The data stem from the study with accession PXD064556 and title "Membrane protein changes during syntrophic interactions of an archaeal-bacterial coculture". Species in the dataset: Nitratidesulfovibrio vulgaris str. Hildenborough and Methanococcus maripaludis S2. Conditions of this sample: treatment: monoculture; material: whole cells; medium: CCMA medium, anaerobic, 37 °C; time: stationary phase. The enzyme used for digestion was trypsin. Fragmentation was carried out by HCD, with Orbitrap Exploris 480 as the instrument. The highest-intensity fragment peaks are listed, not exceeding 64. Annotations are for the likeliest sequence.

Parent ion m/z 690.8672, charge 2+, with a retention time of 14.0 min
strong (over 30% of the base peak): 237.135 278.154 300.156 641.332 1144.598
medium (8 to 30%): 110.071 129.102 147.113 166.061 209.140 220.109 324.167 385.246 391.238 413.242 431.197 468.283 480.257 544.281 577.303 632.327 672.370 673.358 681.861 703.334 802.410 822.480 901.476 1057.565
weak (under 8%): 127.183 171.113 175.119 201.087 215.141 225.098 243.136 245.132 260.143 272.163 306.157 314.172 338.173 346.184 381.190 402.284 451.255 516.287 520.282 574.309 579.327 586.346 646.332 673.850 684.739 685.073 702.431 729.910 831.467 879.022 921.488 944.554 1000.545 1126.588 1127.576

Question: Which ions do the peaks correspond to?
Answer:
110.07,imm(H)
175.12,y1
209.14,a2
225.10,int(HS)
237.14,b2
306.16,b3-H2O
324.17,b3
346.18,y3
381.19,b4
480.26,b5
520.28,y10-H2O^2+
579.33,b6
632.33,y12-H2O^2+
641.33,y12^2+
681.86,parent-H2O^2+
703.33,y6
802.41,y7
901.48,y8
1000.55,y9
1057.57,y10
1126.59,y11-H2O
1127.58,y11-NH3
1144.60,y11

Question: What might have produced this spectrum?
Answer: {"VHSGVVVEVEGNR": "99%"}

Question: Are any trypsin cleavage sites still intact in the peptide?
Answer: Missed sites: 0.